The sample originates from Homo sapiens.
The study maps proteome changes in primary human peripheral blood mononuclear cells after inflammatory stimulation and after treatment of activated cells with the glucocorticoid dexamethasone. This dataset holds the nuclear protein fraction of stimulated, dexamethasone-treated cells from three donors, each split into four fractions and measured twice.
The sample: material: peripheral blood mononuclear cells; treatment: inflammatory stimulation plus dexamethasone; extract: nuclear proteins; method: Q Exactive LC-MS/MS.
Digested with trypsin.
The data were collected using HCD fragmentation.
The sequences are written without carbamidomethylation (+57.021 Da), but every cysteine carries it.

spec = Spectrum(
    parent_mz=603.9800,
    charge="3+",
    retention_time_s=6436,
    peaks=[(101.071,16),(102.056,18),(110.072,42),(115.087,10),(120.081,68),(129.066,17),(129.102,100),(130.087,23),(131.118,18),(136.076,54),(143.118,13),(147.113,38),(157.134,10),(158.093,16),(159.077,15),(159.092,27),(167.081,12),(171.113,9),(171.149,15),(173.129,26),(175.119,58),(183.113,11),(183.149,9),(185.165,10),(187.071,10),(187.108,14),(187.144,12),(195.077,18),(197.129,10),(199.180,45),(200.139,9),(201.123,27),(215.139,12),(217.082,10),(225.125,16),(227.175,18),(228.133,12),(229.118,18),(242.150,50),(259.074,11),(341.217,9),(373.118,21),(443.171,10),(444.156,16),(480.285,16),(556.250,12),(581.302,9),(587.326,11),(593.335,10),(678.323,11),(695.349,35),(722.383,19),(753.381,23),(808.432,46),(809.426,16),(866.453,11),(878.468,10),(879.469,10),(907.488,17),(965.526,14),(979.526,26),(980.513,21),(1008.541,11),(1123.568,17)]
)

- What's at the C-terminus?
  Arginine, i.e. R.

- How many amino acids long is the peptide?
  15 residues in total.

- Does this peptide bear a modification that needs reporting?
  Yes. Modification list: oxidation on M2.

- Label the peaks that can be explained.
  y(1) at 175.119, y(4) at 581.302, y(5) at 695.349, y(6) at 808.432, y(7) at 907.488, y(8) at 1008.541, y(9) at 1123.568, y(1)-17 at 158.093, y(5)-17 at 678.323, b(2)-17 at 259.074, b(3)-17 at 373.118, b(4)-18 at 443.171, b(4)-17 at 444.156, b(5)-18 at 556.250, a(1) at 101.071, Y immonium at 136.076

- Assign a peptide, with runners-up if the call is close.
  QM(+15.99)NAIIDTVINYKDR
P(correct): 99%
Also possible: none found